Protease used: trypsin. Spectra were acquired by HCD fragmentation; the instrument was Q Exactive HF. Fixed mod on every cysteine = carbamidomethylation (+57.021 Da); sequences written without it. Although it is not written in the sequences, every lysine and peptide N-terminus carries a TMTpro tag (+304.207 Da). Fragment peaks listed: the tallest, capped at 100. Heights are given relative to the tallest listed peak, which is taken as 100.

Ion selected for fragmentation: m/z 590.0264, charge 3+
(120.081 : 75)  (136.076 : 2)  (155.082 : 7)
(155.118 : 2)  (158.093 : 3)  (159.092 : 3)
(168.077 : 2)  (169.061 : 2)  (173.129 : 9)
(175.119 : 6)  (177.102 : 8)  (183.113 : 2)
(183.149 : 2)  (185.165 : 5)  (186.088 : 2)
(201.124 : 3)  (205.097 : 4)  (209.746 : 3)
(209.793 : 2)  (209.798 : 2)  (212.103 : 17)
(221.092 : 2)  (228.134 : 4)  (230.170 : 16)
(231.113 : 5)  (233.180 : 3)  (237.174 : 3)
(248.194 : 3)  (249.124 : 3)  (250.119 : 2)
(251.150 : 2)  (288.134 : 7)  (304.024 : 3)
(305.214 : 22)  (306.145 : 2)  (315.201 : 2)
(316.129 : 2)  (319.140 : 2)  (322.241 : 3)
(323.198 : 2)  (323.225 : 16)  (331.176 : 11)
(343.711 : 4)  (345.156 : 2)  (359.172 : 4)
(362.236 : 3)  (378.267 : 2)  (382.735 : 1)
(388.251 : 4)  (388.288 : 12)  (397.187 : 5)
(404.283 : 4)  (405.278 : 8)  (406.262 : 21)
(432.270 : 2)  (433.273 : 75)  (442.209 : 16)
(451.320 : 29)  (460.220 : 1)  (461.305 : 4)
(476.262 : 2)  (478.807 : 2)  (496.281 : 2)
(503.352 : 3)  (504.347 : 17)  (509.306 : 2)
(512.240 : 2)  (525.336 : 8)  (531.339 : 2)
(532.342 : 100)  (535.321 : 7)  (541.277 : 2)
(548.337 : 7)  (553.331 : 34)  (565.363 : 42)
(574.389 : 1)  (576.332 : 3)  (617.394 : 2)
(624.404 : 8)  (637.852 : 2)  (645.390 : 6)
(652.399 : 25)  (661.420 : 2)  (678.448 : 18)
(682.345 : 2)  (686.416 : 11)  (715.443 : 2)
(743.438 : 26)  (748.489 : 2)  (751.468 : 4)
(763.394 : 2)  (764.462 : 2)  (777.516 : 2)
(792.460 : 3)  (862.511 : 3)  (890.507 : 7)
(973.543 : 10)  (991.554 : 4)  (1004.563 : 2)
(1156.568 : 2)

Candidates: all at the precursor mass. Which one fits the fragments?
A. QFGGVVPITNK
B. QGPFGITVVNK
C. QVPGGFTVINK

Choice C (QVPGGFTVINK).

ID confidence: 0.99
Peak identities: 532.34 [b2], 120.08 [Imm-F], 433.27 [b1], 565.36 [y2], 451.32 [y1], 743.44 [b5], 305.21 [intact tag], 678.45 [y3], 504.35 [a2], 212.10 [PGG internal], 686.42 [b4], 973.54 [b7-18], 173.13 [TV-28 internal], 405.28 [a1], 177.10 [GF-28 internal], 155.08 [PG internal], 288.13 [GFT-18 internal], 890.51 [b6], 548.34 [y2-17], 231.11 [FT-18 internal], 359.17 [PGGF internal], 991.55 [b7], 228.13 [IN internal], 205.10 [GF internal], 201.12 [TV internal], 862.51 [a6], 249.12 [FT internal], 661.42 [y3-17], 777.52 [y4], 183.11 [TV-18 internal], 306.15 [GFT internal], 715.44 [a5], 460.22 [PGGFT internal]